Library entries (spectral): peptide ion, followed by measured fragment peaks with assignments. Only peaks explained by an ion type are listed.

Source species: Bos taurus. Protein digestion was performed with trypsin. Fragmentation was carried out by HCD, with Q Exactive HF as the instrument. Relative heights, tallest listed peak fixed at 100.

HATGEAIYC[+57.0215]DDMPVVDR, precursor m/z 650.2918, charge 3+
110.071 100 imm. H
133.042 16 imm. C(cam)
136.076 46 imm. Y
175.119 79 y1
209.103 17 b2
293.169 15 y5++
391.089 20 C[+57.0215]DD internal
567.251 54 b6
585.334 89 y5
680.333 60 b7
716.378 30 y6
831.399 23 y7
843.403 20 b8
946.431 31 y8
1106.448 27 y9
Conf.: very strong

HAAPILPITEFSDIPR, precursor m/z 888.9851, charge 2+
110.071 35 imm. H
120.081 9 imm. F
169.096 5 AP internal
175.119 12 y1
181.108 22 a2
183.149 7 PI-CO internal
209.103 81 b2
211.144 9 PI internal
262.130 57 b3-H2O
272.172 9 y2
280.141 43 b3
282.182 6 API internal
385.255 14 y3
490.284 7 b5
575.364 5 a6
603.356 18 b6
734.378 7 y6
880.480 6 precursor-NH3++
964.467 6 y8
1174.609 80 y10
1287.703 16 y11
1400.773 6 y12
1497.828 100 y13
1568.864 40 y14
1639.919 10 y15
Conf.: very strong

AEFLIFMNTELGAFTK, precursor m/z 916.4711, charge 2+
120.080 22 imm. F
147.113 9 y1
201.086 56 b2
227.177 7 LI internal
248.159 7 y2
261.161 28 FL internal
348.155 80 b3
374.242 8 FLI internal
433.246 20 a4
461.238 36 b4
466.268 8 y4
523.288 22 y5
636.370 23 y6
765.423 8 y7
866.468 16 y8
980.508 22 y9
1111.537 33 y10
1258.612 100 y11
1371.716 33 y12
Conf.: very strong

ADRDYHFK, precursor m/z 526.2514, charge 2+
110.071 98 imm. H
120.081 42 imm. F
129.102 38 y1-H2O
130.086 14 y1-NH3
147.113 37 y1
187.072 8 b2
276.171 10 y2-H2O
294.182 53 y2
379.664 58 b6++
431.233 7 y3
433.221 9 y6++
453.195 8 b7++
458.199 33 b4
517.248 12 precursor-H2O++
593.268 12 a5
594.300 9 y4
621.261 34 b5
730.324 45 a6
758.319 100 b6
877.399 23 a7
905.392 15 b7
Conf.: very strong